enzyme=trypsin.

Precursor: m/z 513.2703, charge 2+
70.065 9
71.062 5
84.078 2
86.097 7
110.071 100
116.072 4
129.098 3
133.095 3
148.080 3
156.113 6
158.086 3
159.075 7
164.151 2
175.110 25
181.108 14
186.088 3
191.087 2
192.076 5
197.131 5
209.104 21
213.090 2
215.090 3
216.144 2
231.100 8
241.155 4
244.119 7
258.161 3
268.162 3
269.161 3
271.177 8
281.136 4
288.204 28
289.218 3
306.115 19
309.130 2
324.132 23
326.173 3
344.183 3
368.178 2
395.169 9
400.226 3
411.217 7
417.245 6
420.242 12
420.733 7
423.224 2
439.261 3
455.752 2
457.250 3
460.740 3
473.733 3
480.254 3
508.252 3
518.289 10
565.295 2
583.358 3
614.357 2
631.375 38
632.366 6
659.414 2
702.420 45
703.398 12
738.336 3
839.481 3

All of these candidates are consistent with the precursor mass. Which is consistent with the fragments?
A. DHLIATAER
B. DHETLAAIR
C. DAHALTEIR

C, which is DAHALTEIR. A count of matched b and y ions gives 2 for A, 3 for B and 12 for C.

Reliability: almost certain
Fragment matches: 110.071 imm(H); 702.420 y6; 631.375 y5; 288.204 y2; 324.132 b3; 209.104 int. AH; 306.115 b3-18; 181.108 int. AH-28; 420.242 y7(2+); 518.289 y4; 395.169 b4; 231.100 int. TE; 271.177 y2-17; 86.097 imm(L/I); 159.075 a2; 417.245 y3; 344.183 int. LTE; 508.252 b5; 326.173 int. LTE-18; 480.254 a5; 839.481 y7; 738.336 b7; 400.226 y3-17; 213.090 int. TE-18; 455.752 y8(2+); 614.357 y5-17